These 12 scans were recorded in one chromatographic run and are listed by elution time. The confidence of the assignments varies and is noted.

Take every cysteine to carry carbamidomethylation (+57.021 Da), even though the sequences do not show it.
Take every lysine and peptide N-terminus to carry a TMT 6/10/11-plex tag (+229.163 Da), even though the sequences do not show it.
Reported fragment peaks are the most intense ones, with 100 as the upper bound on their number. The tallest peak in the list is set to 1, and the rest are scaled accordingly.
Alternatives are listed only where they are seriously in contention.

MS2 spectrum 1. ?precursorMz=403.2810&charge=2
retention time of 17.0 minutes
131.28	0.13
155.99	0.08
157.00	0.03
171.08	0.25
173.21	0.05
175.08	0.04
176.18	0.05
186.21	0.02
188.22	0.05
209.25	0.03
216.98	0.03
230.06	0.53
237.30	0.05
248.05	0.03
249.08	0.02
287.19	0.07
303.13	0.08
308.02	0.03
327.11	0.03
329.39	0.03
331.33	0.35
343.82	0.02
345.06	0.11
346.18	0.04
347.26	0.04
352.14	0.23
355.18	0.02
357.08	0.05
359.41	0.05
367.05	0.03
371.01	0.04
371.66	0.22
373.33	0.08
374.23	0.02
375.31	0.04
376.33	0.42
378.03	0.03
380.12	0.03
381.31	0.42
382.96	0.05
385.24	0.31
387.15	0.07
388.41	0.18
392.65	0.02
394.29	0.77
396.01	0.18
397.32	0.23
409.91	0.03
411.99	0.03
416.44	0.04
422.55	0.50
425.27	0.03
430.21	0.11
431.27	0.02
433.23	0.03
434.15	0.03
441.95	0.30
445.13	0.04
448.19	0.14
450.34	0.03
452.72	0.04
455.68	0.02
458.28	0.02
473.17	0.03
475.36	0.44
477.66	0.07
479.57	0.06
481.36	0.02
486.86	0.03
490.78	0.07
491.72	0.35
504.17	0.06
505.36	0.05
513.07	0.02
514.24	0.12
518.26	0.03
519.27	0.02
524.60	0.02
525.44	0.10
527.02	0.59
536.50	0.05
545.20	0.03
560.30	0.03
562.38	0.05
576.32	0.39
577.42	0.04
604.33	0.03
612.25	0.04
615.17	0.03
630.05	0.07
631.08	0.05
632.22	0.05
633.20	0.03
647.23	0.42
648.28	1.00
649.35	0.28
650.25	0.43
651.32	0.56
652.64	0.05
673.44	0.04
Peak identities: nothing assigned
Shortlist: unidentified

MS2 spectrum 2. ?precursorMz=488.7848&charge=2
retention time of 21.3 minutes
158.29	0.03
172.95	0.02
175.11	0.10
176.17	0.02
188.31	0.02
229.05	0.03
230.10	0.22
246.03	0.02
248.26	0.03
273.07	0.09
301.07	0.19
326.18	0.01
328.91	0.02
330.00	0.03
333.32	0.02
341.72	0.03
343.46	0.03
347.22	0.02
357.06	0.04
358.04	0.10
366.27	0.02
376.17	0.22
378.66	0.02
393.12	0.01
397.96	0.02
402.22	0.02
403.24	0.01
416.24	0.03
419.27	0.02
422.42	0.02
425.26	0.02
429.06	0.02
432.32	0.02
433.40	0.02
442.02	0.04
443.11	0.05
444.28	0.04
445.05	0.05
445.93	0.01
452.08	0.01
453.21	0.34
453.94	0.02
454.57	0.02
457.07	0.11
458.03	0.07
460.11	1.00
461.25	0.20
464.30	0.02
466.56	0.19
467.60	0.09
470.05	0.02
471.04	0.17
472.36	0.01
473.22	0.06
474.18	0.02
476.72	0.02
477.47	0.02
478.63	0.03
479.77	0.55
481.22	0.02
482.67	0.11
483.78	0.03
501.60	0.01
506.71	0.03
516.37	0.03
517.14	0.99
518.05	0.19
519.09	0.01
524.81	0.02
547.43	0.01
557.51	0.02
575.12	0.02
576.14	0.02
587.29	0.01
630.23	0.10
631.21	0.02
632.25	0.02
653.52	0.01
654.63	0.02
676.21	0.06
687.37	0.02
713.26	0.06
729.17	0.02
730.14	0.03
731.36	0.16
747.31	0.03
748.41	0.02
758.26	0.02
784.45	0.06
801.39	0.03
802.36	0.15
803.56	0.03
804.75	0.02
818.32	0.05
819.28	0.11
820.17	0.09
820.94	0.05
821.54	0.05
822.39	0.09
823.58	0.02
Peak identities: y1 +R (175.11); y2 +A (246.03); y4 +LT (460.11); y5 +D (575.12); y6 +T (676.21); b1 +A (301.07); b3 +TD (517.14); b4 +L (630.23); b5 +T (731.36); b6 +A (802.36); y2-NH3 (229.05); y4-NH3 (443.11); b5-H2O (713.26); a1 (273.07); precursor-H2O++ (479.77); y4 13C (461.25); b3 13C (518.05); b4 13C (631.21)
Shortlist:
- ATDLTAR (confidence 85%)
Modified residues: only the fixed ones | Calculated mass: 975.5552 Da | Organism: Mus musculus

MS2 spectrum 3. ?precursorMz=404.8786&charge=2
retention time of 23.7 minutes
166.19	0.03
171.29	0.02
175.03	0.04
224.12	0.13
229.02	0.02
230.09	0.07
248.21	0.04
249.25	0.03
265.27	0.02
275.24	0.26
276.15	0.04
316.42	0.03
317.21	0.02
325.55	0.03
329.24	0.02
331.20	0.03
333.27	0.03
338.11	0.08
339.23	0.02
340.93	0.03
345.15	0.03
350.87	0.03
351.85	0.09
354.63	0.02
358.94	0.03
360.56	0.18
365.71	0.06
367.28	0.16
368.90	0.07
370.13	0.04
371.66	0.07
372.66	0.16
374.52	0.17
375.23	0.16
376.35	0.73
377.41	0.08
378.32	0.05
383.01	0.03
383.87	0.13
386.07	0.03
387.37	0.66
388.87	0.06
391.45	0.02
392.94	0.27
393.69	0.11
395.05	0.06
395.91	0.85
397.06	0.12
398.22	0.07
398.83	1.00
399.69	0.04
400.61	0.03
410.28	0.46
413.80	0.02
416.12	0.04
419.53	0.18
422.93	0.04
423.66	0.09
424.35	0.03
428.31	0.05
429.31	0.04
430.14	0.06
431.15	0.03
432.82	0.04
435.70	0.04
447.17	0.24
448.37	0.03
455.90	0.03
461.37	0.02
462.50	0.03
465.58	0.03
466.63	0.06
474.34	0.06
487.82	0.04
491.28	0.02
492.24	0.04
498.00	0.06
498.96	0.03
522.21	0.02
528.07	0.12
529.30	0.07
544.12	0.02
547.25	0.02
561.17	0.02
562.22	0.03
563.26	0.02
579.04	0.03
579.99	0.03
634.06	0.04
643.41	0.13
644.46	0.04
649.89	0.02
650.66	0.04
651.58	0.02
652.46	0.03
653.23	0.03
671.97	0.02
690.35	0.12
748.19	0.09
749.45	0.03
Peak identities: nothing assigned
Shortlist: not identified

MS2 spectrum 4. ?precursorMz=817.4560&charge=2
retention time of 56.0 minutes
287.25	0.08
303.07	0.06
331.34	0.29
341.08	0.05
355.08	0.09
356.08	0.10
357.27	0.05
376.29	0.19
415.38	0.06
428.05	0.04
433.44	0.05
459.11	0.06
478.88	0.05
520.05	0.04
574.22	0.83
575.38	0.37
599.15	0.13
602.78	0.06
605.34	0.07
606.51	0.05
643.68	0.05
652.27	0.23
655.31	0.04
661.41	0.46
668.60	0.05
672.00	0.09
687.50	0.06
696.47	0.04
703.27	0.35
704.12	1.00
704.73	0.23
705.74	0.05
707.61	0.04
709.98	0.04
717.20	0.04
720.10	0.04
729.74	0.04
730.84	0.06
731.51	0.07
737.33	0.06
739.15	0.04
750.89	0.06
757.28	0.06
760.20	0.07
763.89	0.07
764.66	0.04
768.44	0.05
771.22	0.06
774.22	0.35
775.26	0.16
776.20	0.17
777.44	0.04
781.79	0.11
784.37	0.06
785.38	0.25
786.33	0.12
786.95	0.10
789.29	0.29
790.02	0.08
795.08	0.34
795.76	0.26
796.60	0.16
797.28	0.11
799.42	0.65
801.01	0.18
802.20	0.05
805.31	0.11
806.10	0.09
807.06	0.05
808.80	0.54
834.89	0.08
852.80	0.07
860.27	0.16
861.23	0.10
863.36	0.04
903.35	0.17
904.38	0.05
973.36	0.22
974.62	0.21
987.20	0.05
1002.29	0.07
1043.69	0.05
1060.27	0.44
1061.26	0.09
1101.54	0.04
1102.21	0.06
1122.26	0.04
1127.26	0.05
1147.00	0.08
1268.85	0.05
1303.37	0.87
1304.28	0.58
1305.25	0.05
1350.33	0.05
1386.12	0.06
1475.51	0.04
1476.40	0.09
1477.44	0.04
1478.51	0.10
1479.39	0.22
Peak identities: y1 +K (376.29); y3 +PT (574.22); y4 +S (661.41); y5 +I (774.22); y6 +E (903.35); y10 (1303.37); y10++ (652.27); b2 +TP (428.05); b6 (860.27); b7 +I (973.36); b8 +S (1060.27); y2-H2O (459.11); y5-NH3 (757.28); y8-H2O (1101.54); a1 (303.07); y3 13C (575.38); y5 13C (775.26); b6 13C (861.23); y6 13C (904.38); b8 13C (1061.26); y10 13C (1304.28)
Shortlist:
- TPSSEEISPTK (confidence 95%)
Modified residues: only the fixed ones | Calculated mass: 1632.8976 Da

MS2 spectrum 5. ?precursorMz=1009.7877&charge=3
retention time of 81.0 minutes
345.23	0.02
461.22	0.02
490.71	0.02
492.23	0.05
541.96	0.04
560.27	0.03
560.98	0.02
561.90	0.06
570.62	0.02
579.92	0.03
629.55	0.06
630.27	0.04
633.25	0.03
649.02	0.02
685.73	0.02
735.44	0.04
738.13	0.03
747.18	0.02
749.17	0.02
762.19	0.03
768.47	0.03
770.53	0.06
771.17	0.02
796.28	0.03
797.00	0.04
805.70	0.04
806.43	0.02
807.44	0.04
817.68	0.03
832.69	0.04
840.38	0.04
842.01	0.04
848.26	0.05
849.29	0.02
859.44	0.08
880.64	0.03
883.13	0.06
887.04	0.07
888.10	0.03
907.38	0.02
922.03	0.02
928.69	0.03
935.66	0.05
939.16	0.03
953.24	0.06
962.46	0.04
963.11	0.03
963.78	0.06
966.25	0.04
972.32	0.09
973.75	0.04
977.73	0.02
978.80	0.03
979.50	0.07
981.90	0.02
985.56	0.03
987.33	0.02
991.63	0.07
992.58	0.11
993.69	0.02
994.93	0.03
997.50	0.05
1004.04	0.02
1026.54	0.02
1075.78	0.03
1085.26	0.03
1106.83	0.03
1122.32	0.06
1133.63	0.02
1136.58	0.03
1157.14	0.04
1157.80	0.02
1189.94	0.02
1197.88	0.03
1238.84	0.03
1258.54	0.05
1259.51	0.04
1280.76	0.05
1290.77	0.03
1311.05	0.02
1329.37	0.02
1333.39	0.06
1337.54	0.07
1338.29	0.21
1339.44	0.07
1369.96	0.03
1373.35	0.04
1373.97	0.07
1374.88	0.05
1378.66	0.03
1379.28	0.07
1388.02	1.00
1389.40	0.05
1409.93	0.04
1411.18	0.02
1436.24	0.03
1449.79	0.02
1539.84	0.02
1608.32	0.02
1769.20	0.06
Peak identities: nothing assigned
Shortlist: no reliable match

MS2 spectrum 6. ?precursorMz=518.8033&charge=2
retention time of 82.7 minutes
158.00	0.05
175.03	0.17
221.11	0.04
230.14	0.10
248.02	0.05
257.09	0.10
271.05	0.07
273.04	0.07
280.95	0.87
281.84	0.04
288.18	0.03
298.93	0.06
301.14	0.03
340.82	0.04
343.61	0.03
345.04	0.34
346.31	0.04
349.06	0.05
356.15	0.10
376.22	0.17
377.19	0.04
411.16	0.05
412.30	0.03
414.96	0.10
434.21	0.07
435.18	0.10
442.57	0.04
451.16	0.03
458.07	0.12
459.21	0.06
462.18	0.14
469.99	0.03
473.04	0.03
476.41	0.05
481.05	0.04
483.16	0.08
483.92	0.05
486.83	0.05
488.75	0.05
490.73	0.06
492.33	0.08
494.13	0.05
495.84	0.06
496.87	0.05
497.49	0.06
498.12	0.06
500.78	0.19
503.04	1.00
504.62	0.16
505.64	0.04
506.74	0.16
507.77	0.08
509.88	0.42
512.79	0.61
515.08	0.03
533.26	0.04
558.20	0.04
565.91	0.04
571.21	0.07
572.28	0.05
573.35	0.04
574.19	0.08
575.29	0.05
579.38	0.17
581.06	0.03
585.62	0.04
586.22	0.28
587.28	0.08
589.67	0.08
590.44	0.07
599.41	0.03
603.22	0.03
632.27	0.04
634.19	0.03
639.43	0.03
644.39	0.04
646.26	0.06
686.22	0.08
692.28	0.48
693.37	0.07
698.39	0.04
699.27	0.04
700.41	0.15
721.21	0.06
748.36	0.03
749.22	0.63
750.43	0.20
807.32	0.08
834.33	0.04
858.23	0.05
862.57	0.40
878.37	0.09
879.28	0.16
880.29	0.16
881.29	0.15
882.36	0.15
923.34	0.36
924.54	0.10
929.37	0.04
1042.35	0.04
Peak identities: y1 +R (175.03); y2 +L (288.18); y3 +Y (451.16); y5 +GA (579.38); y6 +L (692.28); b1 +D (345.04); b2 +L (458.07); b3 +G (515.08); b4 +A (586.22); b5 +Y (749.22); b6 +L (862.57); y1-NH3 (158.00); y2-NH3 (271.05); precursor-H2O++ (509.88); b4 13C (587.28); y6 13C (693.37)
Shortlist:
- DLGAYLR (confidence 55%)

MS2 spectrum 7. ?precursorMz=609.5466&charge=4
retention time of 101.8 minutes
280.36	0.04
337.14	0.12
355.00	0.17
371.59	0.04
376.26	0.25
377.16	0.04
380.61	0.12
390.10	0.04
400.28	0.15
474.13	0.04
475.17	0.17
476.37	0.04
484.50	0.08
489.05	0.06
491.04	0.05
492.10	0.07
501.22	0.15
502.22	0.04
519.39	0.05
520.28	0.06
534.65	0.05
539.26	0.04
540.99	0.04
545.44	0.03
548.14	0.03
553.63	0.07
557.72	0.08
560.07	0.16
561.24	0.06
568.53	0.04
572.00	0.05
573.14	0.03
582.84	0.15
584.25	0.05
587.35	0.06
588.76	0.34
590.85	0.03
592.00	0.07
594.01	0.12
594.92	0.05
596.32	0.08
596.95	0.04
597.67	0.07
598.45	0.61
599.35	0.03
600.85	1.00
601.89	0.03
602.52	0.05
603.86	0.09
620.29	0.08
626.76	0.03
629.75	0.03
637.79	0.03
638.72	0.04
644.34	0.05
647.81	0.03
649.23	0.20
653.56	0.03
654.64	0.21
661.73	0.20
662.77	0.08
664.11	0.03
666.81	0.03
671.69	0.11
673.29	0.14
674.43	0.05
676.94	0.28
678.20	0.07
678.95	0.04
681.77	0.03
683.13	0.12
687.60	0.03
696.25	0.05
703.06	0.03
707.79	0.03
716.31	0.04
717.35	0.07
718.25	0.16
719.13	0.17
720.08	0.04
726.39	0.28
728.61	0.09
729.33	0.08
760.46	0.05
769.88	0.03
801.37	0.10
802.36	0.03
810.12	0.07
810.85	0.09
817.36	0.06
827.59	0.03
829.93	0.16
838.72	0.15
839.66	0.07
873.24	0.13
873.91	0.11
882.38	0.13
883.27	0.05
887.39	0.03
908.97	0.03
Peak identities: nothing assigned
Shortlist: unknown

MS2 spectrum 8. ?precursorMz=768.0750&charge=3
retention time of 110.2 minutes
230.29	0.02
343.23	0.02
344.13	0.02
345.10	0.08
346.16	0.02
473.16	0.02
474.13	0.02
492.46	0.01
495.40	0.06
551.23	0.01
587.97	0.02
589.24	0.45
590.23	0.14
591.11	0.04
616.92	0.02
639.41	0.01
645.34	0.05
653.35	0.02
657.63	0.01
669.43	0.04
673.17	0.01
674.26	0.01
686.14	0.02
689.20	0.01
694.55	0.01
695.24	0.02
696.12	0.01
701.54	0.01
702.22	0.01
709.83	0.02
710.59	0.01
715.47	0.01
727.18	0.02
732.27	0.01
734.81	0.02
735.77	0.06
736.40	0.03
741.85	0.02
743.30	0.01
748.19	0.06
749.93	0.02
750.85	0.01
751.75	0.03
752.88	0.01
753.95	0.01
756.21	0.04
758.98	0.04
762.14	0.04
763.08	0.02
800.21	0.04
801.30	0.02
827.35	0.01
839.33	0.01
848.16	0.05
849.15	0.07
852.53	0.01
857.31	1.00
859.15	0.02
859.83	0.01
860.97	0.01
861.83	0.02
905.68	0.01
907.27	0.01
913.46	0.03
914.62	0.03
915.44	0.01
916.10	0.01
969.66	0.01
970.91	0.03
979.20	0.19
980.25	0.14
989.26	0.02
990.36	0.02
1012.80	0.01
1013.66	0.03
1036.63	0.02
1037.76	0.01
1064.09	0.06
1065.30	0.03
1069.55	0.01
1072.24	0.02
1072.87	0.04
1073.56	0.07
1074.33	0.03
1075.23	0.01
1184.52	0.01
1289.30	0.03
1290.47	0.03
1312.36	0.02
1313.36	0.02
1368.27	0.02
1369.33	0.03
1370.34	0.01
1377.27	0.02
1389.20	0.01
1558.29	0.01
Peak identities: nothing assigned
Shortlist: unassigned

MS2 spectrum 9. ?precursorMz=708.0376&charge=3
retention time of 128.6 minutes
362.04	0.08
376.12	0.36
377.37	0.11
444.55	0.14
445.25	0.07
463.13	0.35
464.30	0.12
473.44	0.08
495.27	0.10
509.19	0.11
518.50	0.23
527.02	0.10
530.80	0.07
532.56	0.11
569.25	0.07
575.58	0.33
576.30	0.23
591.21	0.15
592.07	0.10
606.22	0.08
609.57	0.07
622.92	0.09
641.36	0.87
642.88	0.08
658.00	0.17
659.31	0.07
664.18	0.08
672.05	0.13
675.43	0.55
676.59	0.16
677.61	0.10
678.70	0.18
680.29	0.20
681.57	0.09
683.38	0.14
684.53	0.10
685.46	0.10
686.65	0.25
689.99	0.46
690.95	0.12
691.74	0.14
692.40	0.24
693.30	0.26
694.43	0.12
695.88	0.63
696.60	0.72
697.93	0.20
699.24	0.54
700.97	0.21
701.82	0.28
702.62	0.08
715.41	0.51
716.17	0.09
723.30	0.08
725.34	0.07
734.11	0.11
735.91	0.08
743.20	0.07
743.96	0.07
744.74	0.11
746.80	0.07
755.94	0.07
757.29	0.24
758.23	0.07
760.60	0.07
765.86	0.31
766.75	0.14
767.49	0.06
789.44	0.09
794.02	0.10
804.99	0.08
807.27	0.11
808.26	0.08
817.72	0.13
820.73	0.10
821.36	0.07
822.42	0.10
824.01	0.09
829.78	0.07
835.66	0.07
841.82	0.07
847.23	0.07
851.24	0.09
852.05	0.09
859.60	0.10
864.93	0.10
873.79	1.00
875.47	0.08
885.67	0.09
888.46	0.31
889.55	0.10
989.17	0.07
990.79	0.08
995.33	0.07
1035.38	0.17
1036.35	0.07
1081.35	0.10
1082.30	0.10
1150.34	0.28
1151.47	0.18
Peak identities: y1 +K (376.12); y3 +SQ (591.21); y4 +T (692.40); y10++ (697.93); b5 (888.46); b6++ +T (495.27); b13++ (873.79); y5-NH3 (789.44)
Shortlist:
- DLNRCTPTENTSQK (confidence 55%)
- FVEVM[+15.9949]TEYNATQSK picked at isotope +1 (confidence 20%)
The evidence is split between these peptides.

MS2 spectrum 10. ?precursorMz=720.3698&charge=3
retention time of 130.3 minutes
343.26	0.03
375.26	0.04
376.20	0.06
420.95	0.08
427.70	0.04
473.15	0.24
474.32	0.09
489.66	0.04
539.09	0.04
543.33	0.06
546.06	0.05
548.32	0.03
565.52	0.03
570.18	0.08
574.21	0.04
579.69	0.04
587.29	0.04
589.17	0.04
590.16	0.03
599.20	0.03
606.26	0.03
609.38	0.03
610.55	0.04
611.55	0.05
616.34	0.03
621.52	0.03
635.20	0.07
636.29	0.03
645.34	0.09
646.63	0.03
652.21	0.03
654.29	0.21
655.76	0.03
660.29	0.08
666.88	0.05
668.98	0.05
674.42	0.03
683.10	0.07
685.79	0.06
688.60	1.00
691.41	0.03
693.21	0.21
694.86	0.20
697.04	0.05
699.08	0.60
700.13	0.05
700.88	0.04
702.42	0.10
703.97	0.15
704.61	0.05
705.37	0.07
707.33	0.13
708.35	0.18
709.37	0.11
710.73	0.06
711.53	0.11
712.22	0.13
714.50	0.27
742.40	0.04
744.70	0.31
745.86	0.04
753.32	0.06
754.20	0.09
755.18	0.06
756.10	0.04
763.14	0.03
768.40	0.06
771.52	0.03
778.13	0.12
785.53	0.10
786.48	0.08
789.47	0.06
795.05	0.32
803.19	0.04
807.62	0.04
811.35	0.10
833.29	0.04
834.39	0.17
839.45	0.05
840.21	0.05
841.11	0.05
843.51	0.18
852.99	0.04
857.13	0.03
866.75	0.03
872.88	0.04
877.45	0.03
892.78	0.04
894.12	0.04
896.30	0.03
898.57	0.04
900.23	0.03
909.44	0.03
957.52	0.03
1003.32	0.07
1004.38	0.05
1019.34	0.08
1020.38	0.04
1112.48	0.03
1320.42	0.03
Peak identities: nothing assigned
Shortlist: unassigned

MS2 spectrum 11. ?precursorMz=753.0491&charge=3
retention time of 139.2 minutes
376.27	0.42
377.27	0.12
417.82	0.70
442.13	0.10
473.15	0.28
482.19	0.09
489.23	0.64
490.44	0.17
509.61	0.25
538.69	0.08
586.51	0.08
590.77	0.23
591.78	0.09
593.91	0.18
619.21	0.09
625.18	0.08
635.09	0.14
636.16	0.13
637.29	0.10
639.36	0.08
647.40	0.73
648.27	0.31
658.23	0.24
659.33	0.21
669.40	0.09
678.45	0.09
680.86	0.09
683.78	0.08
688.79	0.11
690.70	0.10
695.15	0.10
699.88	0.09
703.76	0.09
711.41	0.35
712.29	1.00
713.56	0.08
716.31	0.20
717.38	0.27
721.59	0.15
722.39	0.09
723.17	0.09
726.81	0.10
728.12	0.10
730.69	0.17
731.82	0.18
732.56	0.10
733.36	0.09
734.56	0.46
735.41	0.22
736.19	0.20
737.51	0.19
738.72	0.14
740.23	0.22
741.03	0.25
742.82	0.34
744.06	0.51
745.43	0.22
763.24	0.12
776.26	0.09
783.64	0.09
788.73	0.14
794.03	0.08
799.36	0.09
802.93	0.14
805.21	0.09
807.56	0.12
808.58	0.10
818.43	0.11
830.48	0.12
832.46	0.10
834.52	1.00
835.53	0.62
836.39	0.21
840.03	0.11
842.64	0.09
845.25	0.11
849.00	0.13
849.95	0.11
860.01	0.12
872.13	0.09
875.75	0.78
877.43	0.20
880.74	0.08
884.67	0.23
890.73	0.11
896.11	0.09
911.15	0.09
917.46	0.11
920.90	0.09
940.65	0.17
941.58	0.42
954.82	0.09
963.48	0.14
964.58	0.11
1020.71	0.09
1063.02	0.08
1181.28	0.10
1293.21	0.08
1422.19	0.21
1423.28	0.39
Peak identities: nothing assigned
Shortlist: unknown

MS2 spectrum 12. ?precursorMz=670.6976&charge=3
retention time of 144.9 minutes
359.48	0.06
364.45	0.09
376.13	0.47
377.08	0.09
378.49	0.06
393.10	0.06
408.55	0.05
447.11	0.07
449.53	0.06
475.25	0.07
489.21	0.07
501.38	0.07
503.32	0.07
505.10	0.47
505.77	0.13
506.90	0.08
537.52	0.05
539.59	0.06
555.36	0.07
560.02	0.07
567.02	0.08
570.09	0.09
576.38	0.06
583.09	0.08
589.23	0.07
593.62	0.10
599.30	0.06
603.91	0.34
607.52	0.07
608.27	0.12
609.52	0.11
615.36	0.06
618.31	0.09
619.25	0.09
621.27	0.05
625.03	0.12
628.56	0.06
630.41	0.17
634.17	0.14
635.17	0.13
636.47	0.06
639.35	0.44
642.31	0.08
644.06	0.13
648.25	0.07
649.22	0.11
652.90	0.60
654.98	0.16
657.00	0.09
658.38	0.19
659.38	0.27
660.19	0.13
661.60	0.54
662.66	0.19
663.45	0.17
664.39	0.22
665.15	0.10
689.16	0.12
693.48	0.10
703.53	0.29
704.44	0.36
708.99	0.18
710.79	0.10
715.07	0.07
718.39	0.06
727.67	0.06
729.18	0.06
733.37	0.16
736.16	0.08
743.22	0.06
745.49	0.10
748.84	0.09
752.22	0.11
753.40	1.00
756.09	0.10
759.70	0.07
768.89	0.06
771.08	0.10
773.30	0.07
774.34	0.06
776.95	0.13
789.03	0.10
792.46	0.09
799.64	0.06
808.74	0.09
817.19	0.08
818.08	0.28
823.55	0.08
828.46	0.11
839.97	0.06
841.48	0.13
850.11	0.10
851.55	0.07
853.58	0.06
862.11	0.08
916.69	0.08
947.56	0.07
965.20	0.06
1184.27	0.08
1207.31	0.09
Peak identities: nothing assigned
Shortlist: unidentified

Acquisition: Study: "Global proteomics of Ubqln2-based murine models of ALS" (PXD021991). The study's record names Homo sapiens and Mus musculus. The study asks how loss or mutation of the proteasome shuttle UBQLN2, linked to familial ALS/FTD, changes the proteome of mouse neural tissue. This dataset is one TMT10-plex of hippocampus from Ubqln2 knockout and wild-type littermate male mice. It was split into 12 high-pH reversed-phase fractions, each analysed by SPS-MS3. Sample details: material: hippocampus; tmt channels: Ubqln2 knockout and wild type littermates mixed; method: TMT10-plex SPS-MS3, Orbitrap Fusion; fraction: 11. The proteins were cleaved with trypsin. Fragmentation technique: CID. Expect fragment mass errors of up to 0.5 m/z.